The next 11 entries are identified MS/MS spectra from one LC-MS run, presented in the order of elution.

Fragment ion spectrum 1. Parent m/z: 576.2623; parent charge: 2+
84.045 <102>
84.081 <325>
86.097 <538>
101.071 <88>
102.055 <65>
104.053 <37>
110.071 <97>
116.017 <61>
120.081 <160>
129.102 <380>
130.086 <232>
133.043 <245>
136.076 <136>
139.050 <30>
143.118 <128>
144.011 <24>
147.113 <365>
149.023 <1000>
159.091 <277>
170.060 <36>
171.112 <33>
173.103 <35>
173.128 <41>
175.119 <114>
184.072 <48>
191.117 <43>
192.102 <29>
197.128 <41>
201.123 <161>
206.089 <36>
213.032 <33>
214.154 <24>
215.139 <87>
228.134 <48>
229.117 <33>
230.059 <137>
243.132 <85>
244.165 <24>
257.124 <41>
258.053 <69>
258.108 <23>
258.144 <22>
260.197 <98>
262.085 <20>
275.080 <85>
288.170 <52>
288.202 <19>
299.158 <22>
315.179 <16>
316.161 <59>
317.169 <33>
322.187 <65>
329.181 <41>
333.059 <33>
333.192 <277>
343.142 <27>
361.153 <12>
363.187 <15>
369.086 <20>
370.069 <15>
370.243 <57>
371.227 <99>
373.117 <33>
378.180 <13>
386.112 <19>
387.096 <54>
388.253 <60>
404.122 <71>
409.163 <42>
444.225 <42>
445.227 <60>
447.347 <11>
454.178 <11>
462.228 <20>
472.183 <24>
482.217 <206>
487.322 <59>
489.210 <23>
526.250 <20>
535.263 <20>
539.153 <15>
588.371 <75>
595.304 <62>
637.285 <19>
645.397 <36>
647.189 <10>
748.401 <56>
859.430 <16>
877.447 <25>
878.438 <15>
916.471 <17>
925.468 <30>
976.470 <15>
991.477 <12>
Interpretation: C(cam)NEC(cam)TVQIK (confident, 99%)
Modifications: carbamidomethylation on C1 and carbamidomethylation on C4 | Calculated monoisotopic mass: 1150.5111 Da | Share of listed intensity explained: 43% | Bonds covered: 8 of 8 | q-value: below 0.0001 | Neutral mass: 1150.510 Da
Assignments:
84.045: Imm-E-H2O
84.081: Imm-K-NH3
86.097: Imm-L/I
101.071: Imm-Q
102.055: Imm-E
129.102: y1-H2O
130.086: y1-NH3
133.043: a1
147.113: y1
244.165: y4²⁺
258.053: b2-NH3
260.197: y2
275.080: b2
329.181: internal TVQ
343.142: internal C(cam)TV-H2O
361.153: internal C(cam)TV
370.243: y3-H2O
371.227: y3-NH3
386.112: b3-H2O
387.096: b3-NH3
388.253: y3
404.122: b3
487.322: y4
489.210: internal C(cam)TVQ
588.371: y5
647.189: b5-H2O
748.401: y6
859.430: y7-H2O
877.447: y7
991.477: y8

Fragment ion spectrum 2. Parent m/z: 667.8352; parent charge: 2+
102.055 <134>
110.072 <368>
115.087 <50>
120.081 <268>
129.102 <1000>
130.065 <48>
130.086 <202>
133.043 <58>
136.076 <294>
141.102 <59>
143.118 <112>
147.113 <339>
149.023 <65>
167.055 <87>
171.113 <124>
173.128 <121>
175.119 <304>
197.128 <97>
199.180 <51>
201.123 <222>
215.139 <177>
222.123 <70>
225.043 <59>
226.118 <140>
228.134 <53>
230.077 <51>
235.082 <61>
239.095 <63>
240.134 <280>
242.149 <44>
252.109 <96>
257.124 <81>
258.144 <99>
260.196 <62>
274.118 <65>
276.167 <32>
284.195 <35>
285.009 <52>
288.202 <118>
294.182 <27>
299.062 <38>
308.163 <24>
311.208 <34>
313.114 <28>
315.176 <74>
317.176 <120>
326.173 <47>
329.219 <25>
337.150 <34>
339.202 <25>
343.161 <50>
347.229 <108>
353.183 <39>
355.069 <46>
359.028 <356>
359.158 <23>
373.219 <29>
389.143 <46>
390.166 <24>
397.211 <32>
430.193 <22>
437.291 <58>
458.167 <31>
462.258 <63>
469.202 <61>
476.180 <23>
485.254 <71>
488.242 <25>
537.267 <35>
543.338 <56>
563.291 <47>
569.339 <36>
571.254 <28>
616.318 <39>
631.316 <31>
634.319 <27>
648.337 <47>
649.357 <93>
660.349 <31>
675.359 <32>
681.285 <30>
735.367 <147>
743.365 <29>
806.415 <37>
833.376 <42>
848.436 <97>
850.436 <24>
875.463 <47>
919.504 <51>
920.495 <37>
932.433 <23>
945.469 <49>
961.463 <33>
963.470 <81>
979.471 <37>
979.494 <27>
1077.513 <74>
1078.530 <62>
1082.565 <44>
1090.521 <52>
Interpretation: EKNDLSWDSIK (confident, 99%)
Modifications: none | Calculated monoisotopic mass: 1333.6514 Da | Share of listed intensity explained: 35% | Bonds covered: 9 of 10 | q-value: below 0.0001 | Neutral mass: 1333.656 Da
Assignments:
102.055: a1
129.102: y1-H2O
130.086: y1-NH3
147.113: y1
240.134: b2-H2O
258.144: b2
260.196: y2
329.219: y3-H2O
343.161: internal NDL
347.229: y3
389.143: internal SWD
430.193: internal NDLS
462.258: y4
469.202: b4-H2O
476.180: internal SWDS
631.316: y5-NH3
648.337: y5
735.367: y6
848.436: y7
945.469: y8-H2O
963.470: y8
1077.513: y9

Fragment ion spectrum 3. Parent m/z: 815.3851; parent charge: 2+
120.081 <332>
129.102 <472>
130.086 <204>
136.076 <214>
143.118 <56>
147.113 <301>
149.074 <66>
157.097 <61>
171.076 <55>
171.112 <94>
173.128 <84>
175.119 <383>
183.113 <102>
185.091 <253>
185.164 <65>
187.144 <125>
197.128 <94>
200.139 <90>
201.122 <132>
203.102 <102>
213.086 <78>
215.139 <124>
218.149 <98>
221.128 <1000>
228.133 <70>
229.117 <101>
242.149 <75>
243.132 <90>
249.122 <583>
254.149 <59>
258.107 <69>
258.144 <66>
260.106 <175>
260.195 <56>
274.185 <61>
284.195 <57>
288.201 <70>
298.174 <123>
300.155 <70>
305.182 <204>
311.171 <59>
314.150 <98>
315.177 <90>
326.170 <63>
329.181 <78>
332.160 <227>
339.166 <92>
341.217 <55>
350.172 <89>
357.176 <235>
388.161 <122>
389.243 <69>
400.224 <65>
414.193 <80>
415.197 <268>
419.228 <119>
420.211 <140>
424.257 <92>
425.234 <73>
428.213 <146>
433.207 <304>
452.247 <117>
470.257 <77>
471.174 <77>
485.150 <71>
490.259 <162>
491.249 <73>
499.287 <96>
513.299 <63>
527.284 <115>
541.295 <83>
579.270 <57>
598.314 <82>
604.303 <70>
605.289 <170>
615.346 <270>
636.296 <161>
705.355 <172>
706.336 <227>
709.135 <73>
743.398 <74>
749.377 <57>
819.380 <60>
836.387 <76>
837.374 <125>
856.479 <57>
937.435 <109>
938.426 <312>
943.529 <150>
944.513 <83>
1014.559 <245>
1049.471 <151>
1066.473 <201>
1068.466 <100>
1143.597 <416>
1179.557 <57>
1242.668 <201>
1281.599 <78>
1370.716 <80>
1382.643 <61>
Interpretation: TFTTIETMTNANSAK (fairly confident, 90%)
Modifications: none | Calculated monoisotopic mass: 1628.7716 Da | Share of listed intensity explained: 37% | Bonds covered: 13 of 14 | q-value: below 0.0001 | Neutral mass: 1628.756 Da
Assignments:
120.081: Imm-F
129.102: y1-H2O
130.086: y1-NH3
147.113: y1
200.139: y2-H2O
201.122: y2-NH3
218.149: y2
221.128: a2
249.122: b2
305.182: y3
332.160: b3-H2O
350.172: b3
419.228: y4
433.207: b4-H2O
490.259: y5
604.303: y6
705.355: y7
836.387: y8
937.435: y9
1049.471: y10-NH3
1066.473: y10
1179.557: y11

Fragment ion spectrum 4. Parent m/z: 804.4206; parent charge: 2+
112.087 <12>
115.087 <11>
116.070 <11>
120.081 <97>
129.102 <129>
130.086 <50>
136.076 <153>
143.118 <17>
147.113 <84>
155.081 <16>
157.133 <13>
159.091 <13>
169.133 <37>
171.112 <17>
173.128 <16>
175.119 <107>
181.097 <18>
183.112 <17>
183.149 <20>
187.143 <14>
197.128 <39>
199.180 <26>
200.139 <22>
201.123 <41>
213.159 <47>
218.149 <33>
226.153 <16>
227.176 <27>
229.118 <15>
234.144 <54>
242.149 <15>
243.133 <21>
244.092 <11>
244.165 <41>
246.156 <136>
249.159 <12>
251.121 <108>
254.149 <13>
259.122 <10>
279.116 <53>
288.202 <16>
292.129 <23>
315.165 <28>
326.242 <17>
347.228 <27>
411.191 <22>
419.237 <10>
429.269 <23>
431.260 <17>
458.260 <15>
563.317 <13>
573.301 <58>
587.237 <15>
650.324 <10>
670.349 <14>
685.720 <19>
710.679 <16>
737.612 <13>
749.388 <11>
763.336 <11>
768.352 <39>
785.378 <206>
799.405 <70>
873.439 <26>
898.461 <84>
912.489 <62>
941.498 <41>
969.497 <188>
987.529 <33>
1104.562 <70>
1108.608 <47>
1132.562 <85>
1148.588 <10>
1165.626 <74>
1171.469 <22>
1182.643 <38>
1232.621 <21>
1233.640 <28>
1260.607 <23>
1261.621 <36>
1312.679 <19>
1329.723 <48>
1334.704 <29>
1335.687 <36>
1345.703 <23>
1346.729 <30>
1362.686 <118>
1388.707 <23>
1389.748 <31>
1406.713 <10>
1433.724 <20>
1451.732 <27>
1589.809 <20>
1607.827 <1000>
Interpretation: MFFGPVISRPTEAR (confident, 99%)
Modifications: none | Calculated monoisotopic mass: 1606.8290 Da | Share of listed intensity explained: 45% | Bonds covered: 6 of 13 | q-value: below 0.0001 | Neutral mass: 1606.827 Da
Assignments:
112.087: Imm-R-NH3
120.081: Imm-F
175.119: y1
246.156: y2
251.121: a2
254.149: internal GPV
279.116: b2
563.317: y10²⁺
573.301: y5
799.405: y7-NH3
912.489: y8-NH3
1108.608: y10-NH3
1165.626: y11-NH3
1233.640: b11
1329.723: y12
1362.686: b12
1433.724: b13
1607.827: precursor

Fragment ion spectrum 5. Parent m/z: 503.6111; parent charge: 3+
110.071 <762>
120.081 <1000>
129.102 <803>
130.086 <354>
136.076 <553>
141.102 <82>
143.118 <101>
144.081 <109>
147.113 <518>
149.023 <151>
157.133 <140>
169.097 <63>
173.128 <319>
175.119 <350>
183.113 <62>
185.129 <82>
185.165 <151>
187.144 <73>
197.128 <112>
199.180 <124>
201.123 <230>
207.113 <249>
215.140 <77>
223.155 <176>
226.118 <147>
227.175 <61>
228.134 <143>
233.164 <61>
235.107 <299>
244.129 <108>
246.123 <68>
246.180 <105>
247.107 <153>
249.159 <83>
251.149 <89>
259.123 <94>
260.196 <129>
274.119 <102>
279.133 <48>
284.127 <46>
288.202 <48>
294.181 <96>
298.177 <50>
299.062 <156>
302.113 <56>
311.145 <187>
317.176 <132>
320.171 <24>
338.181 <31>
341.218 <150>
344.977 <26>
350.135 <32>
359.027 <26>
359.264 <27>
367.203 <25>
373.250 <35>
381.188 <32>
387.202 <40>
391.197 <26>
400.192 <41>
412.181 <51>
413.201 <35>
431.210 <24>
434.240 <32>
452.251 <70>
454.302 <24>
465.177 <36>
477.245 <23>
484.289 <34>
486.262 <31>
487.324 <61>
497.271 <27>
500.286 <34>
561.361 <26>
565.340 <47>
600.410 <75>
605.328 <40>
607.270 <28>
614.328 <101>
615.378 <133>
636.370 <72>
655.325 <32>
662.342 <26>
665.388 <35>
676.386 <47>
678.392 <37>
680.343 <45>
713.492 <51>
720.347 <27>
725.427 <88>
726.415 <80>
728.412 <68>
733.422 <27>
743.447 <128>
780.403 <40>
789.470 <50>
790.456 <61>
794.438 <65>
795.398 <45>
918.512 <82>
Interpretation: LSFDKELDTTLVK (confident, 99%)
Modifications: none | Calculated monoisotopic mass: 1507.8134 Da | Share of listed intensity explained: 32% | Bonds covered: 8 of 12 | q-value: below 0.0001 | Neutral mass: 1507.811 Da
Assignments:
120.081: Imm-F
129.102: y1-H2O
130.086: y1-NH3
147.113: y1
173.128: a2
183.113: b2-H2O
201.123: b2
246.180: y2
350.135: internal SFD
359.264: y3
391.197: internal FDK
431.210: internal LDTT
561.361: y5
676.386: y6
720.347: b6
789.470: y7
918.512: y8
Another precursor seems to contribute: YKEALLGPALGTFK/3 at m/z 503.29, with y2 294.181, y4 452.251, b5 605.328, y6 636.370, y7 733.422

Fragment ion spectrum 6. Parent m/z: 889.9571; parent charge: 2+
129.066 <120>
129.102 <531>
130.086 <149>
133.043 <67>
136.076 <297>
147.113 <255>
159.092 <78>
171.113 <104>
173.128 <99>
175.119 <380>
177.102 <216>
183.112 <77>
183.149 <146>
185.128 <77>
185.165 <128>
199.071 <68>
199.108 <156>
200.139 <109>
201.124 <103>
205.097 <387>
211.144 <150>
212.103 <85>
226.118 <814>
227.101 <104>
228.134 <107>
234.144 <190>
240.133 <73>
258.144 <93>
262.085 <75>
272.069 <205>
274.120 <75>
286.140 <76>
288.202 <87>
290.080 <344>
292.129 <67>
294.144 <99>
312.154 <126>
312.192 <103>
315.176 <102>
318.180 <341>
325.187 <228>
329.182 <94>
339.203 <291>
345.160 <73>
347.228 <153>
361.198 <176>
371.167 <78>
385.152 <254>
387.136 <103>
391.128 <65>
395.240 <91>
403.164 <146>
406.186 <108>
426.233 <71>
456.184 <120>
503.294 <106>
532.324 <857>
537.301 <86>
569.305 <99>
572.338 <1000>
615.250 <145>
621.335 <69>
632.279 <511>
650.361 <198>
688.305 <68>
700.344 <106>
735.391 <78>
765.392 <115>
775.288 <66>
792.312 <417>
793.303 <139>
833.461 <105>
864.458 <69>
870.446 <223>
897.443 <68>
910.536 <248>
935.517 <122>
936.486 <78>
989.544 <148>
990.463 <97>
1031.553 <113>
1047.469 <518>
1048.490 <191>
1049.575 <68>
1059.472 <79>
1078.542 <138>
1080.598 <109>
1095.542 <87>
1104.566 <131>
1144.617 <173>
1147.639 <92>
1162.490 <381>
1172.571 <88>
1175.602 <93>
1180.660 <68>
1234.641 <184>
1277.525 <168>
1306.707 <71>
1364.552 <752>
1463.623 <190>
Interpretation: EC(cam)LASAVLAVDFNNKK (confident, 99%)
Modifications: carbamidomethylation on C2 | Calculated monoisotopic mass: 1777.9033 Da | Share of listed intensity explained: 16% | Bonds covered: 8 of 15 | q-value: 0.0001 | Neutral mass: 1777.900 Da
Assignments:
129.102: y1-H2O
130.086: y1-NH3
133.043: Imm-C(cam)
147.113: y1
262.085: a2
272.069: b2-H2O
290.080: b2
385.152: b3-H2O
403.164: b3
503.294: y4
650.361: y5
765.392: y6
864.458: y7
897.443: b9-H2O
1031.553: y9-NH3
1147.639: y10

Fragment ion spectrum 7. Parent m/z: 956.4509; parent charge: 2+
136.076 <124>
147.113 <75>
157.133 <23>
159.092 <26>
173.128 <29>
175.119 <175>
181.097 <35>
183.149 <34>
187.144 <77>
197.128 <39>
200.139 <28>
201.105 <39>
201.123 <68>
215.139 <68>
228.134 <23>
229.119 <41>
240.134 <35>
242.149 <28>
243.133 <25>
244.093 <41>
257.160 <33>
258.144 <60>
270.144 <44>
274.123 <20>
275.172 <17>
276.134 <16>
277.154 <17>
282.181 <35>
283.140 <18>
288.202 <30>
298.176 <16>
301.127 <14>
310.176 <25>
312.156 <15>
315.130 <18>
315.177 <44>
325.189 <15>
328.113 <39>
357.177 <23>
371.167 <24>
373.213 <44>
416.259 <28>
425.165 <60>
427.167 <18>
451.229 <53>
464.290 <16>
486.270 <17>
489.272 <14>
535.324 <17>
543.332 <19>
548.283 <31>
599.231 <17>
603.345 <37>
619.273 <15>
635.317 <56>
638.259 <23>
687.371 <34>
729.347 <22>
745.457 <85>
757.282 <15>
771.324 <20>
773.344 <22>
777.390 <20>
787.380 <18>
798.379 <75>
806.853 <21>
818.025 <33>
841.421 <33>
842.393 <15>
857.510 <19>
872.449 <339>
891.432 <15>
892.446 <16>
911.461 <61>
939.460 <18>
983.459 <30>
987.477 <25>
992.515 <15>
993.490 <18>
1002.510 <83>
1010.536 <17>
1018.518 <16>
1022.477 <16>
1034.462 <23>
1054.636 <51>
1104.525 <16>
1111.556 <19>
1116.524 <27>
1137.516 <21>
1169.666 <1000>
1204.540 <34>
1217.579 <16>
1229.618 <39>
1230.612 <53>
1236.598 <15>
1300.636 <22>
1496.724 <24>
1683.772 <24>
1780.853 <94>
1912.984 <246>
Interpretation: MPPDDSASTVIYSC(cam)LQK (fairly confident, 90%)
Modifications: carbamidomethylation on C14 | Calculated monoisotopic mass: 1910.8754 Da | Share of listed intensity explained: 16% | Bonds covered: 9 of 16 | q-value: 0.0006 | Neutral mass: 1910.887 Da
Assignments:
136.076: Imm-Y
147.113: y1
201.105: a2
257.160: y2-H2O
258.144: y2-NH3
275.172: y2
548.283: y4
635.317: y5
798.379: y6
842.393: y15²⁺
911.461: y7
992.515: y8-H2O
993.490: y8-NH3
1010.536: y8
1683.772: y15
1780.853: y16

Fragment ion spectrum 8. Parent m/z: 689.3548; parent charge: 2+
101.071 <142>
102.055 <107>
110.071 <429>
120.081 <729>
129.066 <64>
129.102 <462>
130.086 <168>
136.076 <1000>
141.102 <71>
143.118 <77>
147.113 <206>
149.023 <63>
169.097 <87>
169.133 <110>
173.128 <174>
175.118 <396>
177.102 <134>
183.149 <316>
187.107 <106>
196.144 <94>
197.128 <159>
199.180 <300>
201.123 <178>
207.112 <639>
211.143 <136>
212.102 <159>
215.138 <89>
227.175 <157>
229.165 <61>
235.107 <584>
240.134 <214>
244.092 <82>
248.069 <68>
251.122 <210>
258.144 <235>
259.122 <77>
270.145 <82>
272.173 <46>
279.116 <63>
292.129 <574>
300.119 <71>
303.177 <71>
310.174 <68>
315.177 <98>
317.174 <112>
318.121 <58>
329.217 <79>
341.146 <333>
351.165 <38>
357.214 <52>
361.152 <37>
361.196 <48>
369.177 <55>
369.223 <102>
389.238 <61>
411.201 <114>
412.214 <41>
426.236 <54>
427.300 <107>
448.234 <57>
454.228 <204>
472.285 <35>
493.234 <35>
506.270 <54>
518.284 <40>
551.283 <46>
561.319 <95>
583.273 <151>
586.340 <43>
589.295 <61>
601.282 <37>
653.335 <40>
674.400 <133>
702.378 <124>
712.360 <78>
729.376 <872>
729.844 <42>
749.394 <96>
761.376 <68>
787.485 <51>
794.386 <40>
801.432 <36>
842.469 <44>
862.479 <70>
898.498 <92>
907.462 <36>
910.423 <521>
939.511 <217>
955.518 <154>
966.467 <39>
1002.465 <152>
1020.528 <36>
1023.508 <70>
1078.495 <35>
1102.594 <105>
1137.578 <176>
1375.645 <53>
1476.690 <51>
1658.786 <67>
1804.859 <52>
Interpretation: YAGFPIPNELEK (confident, 99%)
Modifications: none | Calculated monoisotopic mass: 1376.6976 Da | Share of listed intensity explained: 44% | Bonds covered: 8 of 11 | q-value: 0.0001 | Neutral mass: 1376.695 Da
Assignments:
102.055: Imm-E
120.081: Imm-F
129.102: y1-H2O
130.086: y1-NH3
136.076: Imm-Y
147.113: y1
207.112: a2
235.107: b2
258.144: y2-H2O
292.129: b3
341.146: internal PNE
389.238: y3
454.228: internal IPNE
518.284: y4
551.283: internal PIPNE
583.273: internal PNELE
729.376: y6
842.469: y7
939.511: y8

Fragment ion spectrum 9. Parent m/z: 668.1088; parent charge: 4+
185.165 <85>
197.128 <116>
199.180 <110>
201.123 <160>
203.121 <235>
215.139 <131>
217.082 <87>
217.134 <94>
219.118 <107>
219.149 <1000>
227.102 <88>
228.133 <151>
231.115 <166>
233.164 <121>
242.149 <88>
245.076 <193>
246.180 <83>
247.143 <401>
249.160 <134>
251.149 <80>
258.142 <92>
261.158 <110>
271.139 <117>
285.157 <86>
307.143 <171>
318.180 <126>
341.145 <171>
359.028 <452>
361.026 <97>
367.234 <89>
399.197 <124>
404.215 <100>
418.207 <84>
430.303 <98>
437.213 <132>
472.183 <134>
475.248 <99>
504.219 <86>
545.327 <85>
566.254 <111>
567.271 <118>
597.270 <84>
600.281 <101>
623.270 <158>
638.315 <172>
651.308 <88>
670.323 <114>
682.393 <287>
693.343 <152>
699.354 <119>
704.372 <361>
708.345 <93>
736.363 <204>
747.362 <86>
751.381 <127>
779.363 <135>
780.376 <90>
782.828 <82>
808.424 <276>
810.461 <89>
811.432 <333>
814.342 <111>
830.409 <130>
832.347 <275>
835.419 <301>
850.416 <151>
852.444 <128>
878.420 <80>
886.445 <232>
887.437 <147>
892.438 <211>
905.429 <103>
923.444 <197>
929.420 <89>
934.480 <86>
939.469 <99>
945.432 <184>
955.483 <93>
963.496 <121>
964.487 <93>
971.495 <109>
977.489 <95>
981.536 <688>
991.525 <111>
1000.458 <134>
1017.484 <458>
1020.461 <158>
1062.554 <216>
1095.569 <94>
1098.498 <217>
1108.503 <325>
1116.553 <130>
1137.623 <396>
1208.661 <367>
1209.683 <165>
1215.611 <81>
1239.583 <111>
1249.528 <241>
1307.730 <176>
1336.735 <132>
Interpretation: FVAAQFKPENMVVAGVGIEHDALVK (fairly confident, 90%)
Modifications: none | Calculated monoisotopic mass: 2668.4047 Da | Share of listed intensity explained: 32% | Bonds covered: 11 of 24 | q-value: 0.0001 | Neutral mass: 2668.406 Da
Assignments:
219.149: a2
228.133: y6³⁺
242.149: internal VAA
246.180: y2
247.143: b2
271.139: internal AAQ
285.157: internal AGVG
318.180: b3
341.145: internal PEN
418.207: internal AAQF
430.303: y4
437.213: internal GIEH
472.183: internal PENM
545.327: y5
670.323: internal PENMVV
682.393: y6
808.424: y23³⁺
811.432: y7
981.536: y9
1137.623: y11
1208.661: y12
1307.730: y13

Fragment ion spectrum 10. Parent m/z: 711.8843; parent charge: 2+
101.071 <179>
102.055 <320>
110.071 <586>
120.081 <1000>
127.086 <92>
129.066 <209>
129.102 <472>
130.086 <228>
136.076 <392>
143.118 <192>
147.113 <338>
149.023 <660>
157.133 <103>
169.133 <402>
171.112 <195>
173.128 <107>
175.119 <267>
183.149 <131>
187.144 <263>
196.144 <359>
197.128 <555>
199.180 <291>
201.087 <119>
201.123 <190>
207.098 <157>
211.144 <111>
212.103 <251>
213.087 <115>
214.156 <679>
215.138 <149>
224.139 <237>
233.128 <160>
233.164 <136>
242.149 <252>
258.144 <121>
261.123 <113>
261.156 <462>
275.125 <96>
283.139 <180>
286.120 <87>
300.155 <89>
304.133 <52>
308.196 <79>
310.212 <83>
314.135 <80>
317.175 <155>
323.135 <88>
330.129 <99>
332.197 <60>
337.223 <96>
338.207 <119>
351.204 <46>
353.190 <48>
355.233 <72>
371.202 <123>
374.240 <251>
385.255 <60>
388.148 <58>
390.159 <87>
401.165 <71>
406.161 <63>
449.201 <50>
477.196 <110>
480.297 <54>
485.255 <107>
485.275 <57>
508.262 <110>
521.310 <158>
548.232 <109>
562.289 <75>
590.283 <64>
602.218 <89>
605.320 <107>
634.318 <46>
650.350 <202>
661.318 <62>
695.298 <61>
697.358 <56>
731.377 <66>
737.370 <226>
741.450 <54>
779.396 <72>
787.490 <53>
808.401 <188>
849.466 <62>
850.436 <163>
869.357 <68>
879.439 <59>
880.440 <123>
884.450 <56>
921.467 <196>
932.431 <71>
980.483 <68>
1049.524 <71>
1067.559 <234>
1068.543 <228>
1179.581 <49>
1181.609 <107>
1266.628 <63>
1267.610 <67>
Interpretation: QIIFAAEEFIGGK (confident, 99%)
Modifications: none | Calculated monoisotopic mass: 1421.7555 Da | Share of listed intensity explained: 39% | Bonds covered: 10 of 12 | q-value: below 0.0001 | Neutral mass: 1421.754 Da
Assignments:
101.071: a1
102.055: Imm-E
120.081: Imm-F
129.102: y1-H2O
130.086: y1-NH3
147.113: y1
214.156: a2
224.139: b2-H2O
242.149: b2
261.156: y3
330.129: internal AEE
332.197: internal IFA
337.223: b3-H2O
338.207: b3-NH3
355.233: b3
374.240: y4
388.148: internal EEF-H2O
401.165: internal AAEE
406.161: internal EEF
477.196: internal AEEF
485.275: b4-NH3
521.310: y5
650.350: y6
779.396: y7
850.436: y8
884.450: b8-H2O
921.467: y9
1049.524: b9
1068.543: y10
1181.609: y11

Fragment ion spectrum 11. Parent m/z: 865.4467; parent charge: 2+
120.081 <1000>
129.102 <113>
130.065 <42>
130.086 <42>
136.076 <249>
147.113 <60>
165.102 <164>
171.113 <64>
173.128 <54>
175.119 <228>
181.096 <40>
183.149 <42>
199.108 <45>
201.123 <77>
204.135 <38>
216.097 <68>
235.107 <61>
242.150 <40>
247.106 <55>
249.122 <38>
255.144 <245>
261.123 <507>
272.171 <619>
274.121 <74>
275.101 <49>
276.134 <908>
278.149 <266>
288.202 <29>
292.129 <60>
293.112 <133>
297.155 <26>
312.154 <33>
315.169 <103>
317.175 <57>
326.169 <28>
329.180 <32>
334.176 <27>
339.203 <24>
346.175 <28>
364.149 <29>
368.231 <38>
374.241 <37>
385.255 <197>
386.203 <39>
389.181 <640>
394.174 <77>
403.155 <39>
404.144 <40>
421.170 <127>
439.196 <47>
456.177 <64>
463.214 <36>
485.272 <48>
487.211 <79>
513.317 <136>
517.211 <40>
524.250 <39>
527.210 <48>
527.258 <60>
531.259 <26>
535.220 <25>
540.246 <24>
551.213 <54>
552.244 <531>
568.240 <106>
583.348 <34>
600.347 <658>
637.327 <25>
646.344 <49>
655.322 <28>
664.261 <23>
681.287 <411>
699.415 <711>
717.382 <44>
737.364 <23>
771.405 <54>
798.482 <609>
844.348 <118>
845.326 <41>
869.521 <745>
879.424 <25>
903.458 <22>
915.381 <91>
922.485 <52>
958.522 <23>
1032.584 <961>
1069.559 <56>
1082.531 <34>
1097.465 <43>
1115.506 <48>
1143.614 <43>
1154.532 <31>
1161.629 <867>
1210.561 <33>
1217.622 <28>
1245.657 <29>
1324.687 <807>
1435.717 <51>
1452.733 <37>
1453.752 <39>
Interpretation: KYNVEVTIQYVDMK (fairly confident, 90%)
Modifications: none | Calculated monoisotopic mass: 1728.8757 Da | Share of listed intensity explained: 18% | Bonds covered: 4 of 13 | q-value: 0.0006 | Neutral mass: 1728.879 Da
Assignments:
129.102: y1-H2O
130.086: y1-NH3
136.076: Imm-Y
147.113: y1
261.123: y2-NH3
278.149: y2
389.181: b3-NH3
655.322: y5
879.424: y7-NH3
1324.687: y11
1435.717: b12-NH3
1452.733: b12

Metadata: The sample under study is from Schistosoma mansoni. Sample details: material: male head; time: adult, 45 days after mouse infection; sex: male. Proteolysis was carried out with trypsin.